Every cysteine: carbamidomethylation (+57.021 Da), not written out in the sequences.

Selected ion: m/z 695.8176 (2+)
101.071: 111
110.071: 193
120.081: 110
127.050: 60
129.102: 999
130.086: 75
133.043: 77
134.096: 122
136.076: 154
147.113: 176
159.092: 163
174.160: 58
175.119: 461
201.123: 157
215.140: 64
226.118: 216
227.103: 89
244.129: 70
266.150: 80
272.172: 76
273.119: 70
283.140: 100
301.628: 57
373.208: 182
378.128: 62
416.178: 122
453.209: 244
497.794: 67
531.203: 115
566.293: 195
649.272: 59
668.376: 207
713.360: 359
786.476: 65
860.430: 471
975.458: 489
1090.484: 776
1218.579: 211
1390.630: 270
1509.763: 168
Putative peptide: GDKDDFFIYDR
Probability correct: 99%
Modified residues: none
Formula: C63H87N15O21
Calculated monoisotopic mass: 1389.6201 Da
Precursor error: +0.4 ppm
Intensity explained: 55%
Bond coverage: 8 of 10
What each peak is: [(175.119, "y1"), (453.209, "y3"), (566.293, "y4"), (713.360, "y5"), (860.430, "y6"), (975.458, "y7"), (1090.484, "y8"), (1218.579, "y9"), (416.178, "b4"), (531.203, "b5"), (273.119, "y2-NH3"), (283.140, "b3-H2O"), (1390.630, "p"), (244.129, "internal-DK"), (378.128, "internal-DDF"), (120.081, "immonium F"), (136.076, "immonium Y")]

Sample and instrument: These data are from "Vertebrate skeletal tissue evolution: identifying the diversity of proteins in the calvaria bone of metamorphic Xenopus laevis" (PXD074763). Material from Xenopus laevis was analysed. The protease here was trypsin. Acquisition was done on Q Exactive HF-X. The software merged each recognised isotope cluster into one peak at charge 1.